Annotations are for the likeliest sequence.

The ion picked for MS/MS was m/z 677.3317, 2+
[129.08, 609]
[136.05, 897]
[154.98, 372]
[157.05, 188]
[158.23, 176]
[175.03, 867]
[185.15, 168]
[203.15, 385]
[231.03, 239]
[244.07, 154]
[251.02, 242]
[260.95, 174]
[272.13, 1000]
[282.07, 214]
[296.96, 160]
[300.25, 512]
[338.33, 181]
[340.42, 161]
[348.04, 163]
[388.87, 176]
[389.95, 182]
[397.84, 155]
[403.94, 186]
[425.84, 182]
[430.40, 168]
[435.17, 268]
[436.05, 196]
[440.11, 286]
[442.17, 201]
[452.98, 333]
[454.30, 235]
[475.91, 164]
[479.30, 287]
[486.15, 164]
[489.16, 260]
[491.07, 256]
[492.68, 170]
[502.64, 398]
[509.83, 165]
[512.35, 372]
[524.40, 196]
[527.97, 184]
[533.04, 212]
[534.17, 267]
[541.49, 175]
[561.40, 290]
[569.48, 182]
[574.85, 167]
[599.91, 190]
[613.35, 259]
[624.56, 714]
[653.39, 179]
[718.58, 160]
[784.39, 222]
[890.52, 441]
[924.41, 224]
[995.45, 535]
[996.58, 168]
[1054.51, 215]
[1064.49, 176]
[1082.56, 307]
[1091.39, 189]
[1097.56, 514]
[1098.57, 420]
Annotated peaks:
272.13: y3
175.03: y2
129.08: a1
995.45: b9
1082.56: b10
479.30: b4
1054.51: a10
157.05: y2-H2O
1064.49: b10-H2O
996.58: b9 isotope
Interpretation: RKPPPGC(cam)SDSPGV - fairly confident, 90%
Modified residues: carbamidomethylation on C7; Precursor mass error: -1.4 ppm; Intensity explained: 24%; Protein: non-specific serine/threonine protein kinase (Mark4, A0A8I6A623); Taxon: Rattus norvegicus; Measured neutral mass: 1352.649 Da; Order not shown by the fragments: R1-P4, P5-D9, G12-V13

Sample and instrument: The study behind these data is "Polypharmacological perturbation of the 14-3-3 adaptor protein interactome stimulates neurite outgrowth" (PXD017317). Sample organism: Rattus norvegicus. Sample conditions: material: cortical neuron lysate; time: 7 days in vitro; extract: GST-14-3-3 epsilon pull-down. Protease for the digest: trypsin. Instrument used: Orbitrap Fusion. Low-resolution MS/MS; allow 0.5 m/z on fragment masses.